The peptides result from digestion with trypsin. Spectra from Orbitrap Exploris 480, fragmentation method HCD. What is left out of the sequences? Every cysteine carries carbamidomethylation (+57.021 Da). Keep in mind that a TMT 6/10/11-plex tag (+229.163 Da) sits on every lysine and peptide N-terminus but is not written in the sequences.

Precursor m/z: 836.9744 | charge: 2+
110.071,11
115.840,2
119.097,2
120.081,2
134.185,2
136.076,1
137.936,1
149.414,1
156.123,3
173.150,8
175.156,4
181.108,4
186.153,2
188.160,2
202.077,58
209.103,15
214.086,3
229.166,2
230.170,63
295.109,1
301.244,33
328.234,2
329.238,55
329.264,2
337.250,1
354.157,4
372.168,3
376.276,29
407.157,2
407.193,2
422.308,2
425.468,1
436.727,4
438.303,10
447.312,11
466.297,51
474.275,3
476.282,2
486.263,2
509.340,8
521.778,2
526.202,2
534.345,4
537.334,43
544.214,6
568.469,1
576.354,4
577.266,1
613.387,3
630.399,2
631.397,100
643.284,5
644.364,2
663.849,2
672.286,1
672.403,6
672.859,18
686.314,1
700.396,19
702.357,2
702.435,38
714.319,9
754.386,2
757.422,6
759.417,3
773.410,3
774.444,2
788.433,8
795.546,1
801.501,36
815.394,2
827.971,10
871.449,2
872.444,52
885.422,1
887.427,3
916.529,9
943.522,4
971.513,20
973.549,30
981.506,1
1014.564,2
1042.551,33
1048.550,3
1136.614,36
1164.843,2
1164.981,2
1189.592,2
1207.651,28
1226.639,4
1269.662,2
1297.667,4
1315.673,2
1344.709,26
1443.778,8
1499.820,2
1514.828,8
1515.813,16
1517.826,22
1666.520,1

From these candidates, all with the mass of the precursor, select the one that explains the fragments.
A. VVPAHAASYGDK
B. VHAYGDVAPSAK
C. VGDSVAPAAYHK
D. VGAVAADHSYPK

Pick B, VHAYGDVAPSAK. A count of matched b and y ions gives 5 for A, 25 for B, 5 for C and 5 for D.

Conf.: very strong
Marked peaks: 631.397: y4, 230.170: intact tag, 329.238: b1, 872.444: b6, 466.297: b2, 537.334: b3, 702.435: y5, 1136.614: y9, 801.501: y6, 1042.551: b8, 301.244: a1, 973.549: y8, 376.276: y1, 1207.651: y10, 1344.709: y11, 971.513: b7, 700.396: b4, 672.859: y11++, 209.103: int(HA), 110.071: immonium H, 447.312: y2, 438.303: a2, 827.971: precursor-H2O++, 916.529: y7, 509.340: a3, 757.422: b5, 672.403: a4, 181.108: int(HA-CO), 534.345: y3, 436.727: b6++, 943.522: a7, 1226.639: b10, 1297.667: b11, 372.168: int(HAY), 613.387: y4-H2O, 486.263: b7++, 663.849: y11-H2O++, 407.157: int(AYGD), 521.778: b8++, 136.076: immonium Y